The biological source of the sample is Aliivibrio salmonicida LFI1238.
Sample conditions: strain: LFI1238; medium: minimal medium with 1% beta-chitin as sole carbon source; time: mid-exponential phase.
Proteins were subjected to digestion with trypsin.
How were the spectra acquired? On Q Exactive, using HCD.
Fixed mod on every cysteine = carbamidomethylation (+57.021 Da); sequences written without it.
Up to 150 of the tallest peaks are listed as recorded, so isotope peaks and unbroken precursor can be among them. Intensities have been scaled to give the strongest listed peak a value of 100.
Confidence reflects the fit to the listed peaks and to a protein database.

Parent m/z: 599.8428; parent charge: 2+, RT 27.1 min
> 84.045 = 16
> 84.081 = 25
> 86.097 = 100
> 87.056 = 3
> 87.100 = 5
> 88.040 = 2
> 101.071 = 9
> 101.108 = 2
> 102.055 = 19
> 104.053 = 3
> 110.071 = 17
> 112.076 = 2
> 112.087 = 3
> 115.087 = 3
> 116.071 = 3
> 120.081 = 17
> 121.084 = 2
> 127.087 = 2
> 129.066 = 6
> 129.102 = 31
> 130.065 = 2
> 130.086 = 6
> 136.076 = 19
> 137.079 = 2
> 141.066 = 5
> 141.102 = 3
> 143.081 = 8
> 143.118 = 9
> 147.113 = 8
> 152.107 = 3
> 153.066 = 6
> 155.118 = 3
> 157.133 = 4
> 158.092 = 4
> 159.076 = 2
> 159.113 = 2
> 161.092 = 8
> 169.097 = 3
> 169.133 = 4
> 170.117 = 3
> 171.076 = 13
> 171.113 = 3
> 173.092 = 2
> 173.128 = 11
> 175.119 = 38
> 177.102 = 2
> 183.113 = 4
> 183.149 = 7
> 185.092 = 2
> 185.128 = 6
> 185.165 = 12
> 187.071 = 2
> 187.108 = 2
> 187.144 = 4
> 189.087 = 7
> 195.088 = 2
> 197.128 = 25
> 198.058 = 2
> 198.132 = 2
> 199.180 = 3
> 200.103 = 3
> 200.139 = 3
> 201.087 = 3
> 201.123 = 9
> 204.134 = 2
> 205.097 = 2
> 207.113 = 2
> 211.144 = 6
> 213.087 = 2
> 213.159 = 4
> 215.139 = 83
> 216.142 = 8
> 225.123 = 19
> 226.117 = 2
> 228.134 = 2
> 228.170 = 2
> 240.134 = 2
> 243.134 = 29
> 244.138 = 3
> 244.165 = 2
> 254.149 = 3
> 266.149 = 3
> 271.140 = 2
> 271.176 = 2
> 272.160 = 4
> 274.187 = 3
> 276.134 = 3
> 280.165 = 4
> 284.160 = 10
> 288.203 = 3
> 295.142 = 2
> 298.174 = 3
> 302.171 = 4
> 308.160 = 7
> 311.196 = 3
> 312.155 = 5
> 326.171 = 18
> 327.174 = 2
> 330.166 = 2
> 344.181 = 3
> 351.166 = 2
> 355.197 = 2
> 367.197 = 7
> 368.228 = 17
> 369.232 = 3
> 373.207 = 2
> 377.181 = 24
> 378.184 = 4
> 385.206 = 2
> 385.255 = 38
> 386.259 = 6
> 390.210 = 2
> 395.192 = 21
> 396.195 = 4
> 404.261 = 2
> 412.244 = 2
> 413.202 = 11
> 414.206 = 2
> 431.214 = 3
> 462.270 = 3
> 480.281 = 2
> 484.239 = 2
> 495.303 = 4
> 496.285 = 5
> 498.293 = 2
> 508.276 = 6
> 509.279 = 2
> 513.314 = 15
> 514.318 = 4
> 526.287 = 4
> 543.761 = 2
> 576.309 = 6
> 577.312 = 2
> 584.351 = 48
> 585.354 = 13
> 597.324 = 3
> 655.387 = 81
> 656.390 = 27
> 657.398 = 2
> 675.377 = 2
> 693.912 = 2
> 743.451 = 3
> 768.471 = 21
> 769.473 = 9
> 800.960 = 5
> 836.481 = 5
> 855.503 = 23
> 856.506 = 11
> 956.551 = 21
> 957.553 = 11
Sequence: ELTSLAAQPIR 99%
Mods: none | Elemental formula: C52H91N15O17 | Calculated mass: 1197.6717 Da | Mass error: -0.6 ppm | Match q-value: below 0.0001 | Observed mass: 1197.671 Da | Residues the ladder does not order: E1-L2
Fragment matches:
| m/z | ion |
|---|---|
| 175.12 | y1+ |
| 288.20 | y2+ |
| 385.26 | y3+ |
| 513.31 | y4+ |
| 584.35 | y5+ |
| 655.39 | y6+ |
| 768.47 | y7+ |
| 855.50 | y8+ |
| 956.55 | y9+ |
| 243.13 | b2+ |
| 344.18 | b3+ |
| 431.21 | b4+ |
| 158.09 | y1-NH3+ |
| 271.18 | y2-NH3+ |
| 368.23 | y3-NH3+ |
| 495.30 | y4-H2O+ |
| 496.29 | y4-NH3+ |
| 225.12 | b2-H2O+ |
| 326.17 | b3-H2O+ |
| 413.20 | b4-H2O+ |
| 526.29 | b5-H2O+ |
| 597.32 | b6-H2O+ |
| 102.06 | a1+ |
| 215.14 | a2+ |
| 115.09 | internal AA-CO |
| 143.08 | internal AA |
| 157.13 | internal LA-CO |
| 161.09 | internal TS-CO |
| 171.08 | internal TS-H2O |
| 173.13 | internal SL-CO |
| 183.11 | internal SL-H2O |
| 183.15 | internal PI-CO |
| 185.13 | internal LA |
| 189.09 | internal TS |
| 200.10 | internal AQ |
| 201.12 | internal SL |
| 211.14 | internal PI |
| 226.12 | internal QP |
| 254.15 | internal SLA-H2O |
| 271.14 | internal AAQ |
| 272.16 | internal SLA |
| 284.16 | internal LTS-H2O |
| 302.17 | internal LTS |
| 373.21 | internal TSLA |
| 84.05 | Imm-E-H2O |
| 86.10 | Imm-L/I |
| 101.07 | Imm-Q |
| 112.09 | Imm-R-NH3 |
| 87.10 | Imm-L/I isotope |
| 216.14 | a2+ isotope |
| 244.14 | b2+ isotope |
| 327.17 | b3-H2O+ isotope |
| 369.23 | y3-NH3+ isotope |
| 386.26 | y3+ isotope |
| 414.21 | b4-H2O+ isotope |
| 514.32 | y4+ isotope |
| 585.35 | y5+ isotope |
| 656.39 | y6+ isotope |
| 657.40 | y6+ 2nd isotope |
| 769.47 | y7+ isotope |
| 856.51 | y8+ isotope |
| 957.55 | y9+ isotope |